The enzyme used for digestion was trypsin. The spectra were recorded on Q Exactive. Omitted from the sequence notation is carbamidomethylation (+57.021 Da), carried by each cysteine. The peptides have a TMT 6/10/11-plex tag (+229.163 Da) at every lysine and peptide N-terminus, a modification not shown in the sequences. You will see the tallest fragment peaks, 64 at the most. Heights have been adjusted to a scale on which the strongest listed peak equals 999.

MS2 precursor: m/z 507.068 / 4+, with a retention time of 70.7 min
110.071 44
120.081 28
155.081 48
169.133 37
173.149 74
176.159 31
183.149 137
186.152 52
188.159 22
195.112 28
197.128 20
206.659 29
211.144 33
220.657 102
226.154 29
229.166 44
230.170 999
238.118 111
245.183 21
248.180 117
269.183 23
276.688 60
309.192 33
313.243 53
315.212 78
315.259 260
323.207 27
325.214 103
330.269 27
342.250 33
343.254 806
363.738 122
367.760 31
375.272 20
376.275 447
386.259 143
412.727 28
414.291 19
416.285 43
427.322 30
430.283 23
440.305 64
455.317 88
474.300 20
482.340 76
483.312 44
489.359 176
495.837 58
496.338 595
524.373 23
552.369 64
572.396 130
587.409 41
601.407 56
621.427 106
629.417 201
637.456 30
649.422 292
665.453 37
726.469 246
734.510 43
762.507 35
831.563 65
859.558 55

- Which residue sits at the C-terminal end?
  Residue: lysine (K).

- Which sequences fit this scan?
  LPPPKPLPGT(ph)LK
ID confidence: 99%

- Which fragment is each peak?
  m/z 155.081: internal PG
m/z 183.149: internal PL-28
m/z 195.112: internal PP
m/z 211.144: internal PL
m/z 230.170: whole tag
m/z 245.183: y2(2+)
m/z 315.212: y4-98(2+)
m/z 315.259: a1
m/z 343.254: b1
m/z 363.738: y5-98(2+)
m/z 376.275: y1
m/z 412.727: y5(2+)
m/z 427.322: internal PK-28
m/z 440.305: b2
m/z 455.317: internal PK
m/z 489.359: y2
m/z 496.338: b5(2+)
m/z 552.369: internal PPK
m/z 572.396: y3-98
m/z 601.407: b7(2+)
m/z 629.417: y4-98
m/z 649.422: internal PPPK
m/z 665.453: internal PKPL
m/z 726.469: y5-98
m/z 762.507: internal PPKPL
m/z 859.558: internal PPPKPL

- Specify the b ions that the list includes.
  b1, b2, b5 and b7.